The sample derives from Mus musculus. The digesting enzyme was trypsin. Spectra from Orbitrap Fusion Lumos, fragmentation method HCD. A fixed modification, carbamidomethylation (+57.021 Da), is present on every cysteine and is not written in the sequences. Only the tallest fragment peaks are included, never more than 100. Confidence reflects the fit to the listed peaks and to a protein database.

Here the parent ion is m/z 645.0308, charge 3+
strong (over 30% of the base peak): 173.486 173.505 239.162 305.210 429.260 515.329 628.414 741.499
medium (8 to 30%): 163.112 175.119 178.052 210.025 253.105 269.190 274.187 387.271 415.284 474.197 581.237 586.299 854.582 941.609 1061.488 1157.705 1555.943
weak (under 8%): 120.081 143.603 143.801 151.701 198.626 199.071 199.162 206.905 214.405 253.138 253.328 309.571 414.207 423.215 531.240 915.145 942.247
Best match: QSGAFLATSESLILQLVR
Assignment confidence: 0.99
Close rivals: none close
Formula: C86H145N23O27; Explained intensity: 37%; Backbone bonds with an ion: 8 of 17; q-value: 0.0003; Measured neutral mass: 1932.071 Da; Residues the ladder does not order: Q1-E10
Fragment ions:
* 628.414 = y5
* 741.499 = y6
* 515.329 = y4
* 854.582 = y7
* 941.609 = y8
* 274.187 = y2
* 1061.488 = b11-H2O
* 175.119 = y1
* 387.271 = y3
* 474.197 = b5-NH3
* 586.299 = b6-H2O
* 199.071 = b2-NH3
* 120.081 = immonium F